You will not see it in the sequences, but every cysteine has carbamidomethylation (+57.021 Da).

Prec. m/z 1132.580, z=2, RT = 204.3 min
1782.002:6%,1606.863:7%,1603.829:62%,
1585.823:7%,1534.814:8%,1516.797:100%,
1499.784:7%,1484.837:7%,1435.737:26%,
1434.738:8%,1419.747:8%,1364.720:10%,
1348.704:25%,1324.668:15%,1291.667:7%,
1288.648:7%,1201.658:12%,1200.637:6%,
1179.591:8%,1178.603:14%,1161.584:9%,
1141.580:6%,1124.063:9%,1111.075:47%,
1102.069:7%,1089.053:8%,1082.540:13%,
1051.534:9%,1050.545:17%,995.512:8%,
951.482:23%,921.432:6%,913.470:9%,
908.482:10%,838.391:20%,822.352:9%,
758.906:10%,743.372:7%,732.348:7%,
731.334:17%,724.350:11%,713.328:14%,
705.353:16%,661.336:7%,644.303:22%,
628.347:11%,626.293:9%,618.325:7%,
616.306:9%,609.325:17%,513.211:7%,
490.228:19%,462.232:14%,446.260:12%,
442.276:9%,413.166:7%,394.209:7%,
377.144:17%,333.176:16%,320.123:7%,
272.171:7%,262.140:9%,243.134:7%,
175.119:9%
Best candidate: GFGDLK[Carbamyl]SPAGLQVLNDYLADK (0.95)
Formula: C101H158N26O33
Bonds covered: 15 of 20
Protein match: Elongation factor 1-beta (EEF1B2, P24534)
Residues: 2-22
Taxon: Homo sapiens
Precursor neutral mass: 2263.145 Da
Order not shown by the fragments: G1-D4, G10-L11, D20-K21
Identified fragments: 1516.797: y14, 1603.829: y15, 1348.704: y12, 951.482: y8, 644.303: b6-NH3, 838.391: y7, 490.228: b5, 377.144: b4, 731.334: b7-NH3, 609.325: y5, 1050.545: y9, 333.176: y3, 1178.603: y10, 462.232: a5, 446.260: y4, 724.350: y6, 758.906: y14++, 1161.584: y10-NH3, 262.140: y2, 1124.063: parent-NH3++, 1419.747: y13, 1499.784: y14-NH3, 661.336: b6, 1585.823: y15-H2O, 320.123: FGD internal

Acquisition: Organism(s): Homo sapiens. The sample: strain: LoVo. For digestion, trypsin was used. Note that fragmentation was by HCD.